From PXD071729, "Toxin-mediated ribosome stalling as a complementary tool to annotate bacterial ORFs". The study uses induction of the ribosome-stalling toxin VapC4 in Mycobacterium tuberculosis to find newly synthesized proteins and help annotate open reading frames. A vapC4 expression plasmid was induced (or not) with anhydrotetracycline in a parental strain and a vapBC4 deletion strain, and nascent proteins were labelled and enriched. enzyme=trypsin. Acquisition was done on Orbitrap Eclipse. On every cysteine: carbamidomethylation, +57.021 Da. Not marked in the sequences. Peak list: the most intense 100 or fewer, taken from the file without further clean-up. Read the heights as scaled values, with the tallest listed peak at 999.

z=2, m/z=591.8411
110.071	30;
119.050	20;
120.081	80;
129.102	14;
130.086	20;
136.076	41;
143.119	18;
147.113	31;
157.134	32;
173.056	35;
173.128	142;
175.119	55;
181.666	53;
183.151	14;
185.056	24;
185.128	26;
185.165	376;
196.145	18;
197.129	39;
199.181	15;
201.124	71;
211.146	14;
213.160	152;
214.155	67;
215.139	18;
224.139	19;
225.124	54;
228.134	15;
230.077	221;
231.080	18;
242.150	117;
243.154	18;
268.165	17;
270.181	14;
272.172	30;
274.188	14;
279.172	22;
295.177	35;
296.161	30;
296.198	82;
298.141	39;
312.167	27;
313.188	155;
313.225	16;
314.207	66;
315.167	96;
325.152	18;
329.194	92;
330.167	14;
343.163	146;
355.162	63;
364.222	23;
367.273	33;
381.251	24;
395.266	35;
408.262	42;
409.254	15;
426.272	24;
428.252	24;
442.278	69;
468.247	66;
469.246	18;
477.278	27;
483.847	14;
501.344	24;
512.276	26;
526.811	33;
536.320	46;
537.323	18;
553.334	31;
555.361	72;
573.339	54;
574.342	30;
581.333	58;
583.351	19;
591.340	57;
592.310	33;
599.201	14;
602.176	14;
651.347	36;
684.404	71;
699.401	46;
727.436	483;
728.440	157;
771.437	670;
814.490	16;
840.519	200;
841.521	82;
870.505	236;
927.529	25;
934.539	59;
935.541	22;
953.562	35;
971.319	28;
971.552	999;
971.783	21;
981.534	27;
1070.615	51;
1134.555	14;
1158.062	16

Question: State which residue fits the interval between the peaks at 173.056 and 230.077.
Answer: Taking the difference yields 57.021, in agreement with glycine (G), residue mass 57.021.

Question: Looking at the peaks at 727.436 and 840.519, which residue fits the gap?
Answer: Peak-to-peak difference 113.083; matches leucine or isoleucine (L/I), residue mass 113.084.

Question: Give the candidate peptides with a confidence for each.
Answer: DGGLLPEQLLK, probability 99%

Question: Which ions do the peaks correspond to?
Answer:
129.102  y1-18
130.086  y1-17
147.113  y1
173.056  b2
230.077  b3
231.080  b3 13C
315.167  a4
325.152  b4-18
343.163  b4
364.222  y6^2
501.344  y4
727.436  y6
728.440  y6 13C
840.519  y7
841.521  y7 13C
Likely interfering peptide: LVTVSELLGPR (2+, m/z 592.36): y1 175.119, b2 213.160, y2 272.172, b3 314.207, y3 329.194, y4 442.278, y5 555.361, y6 684.404, y7 771.437, y8 870.505, y9 971.552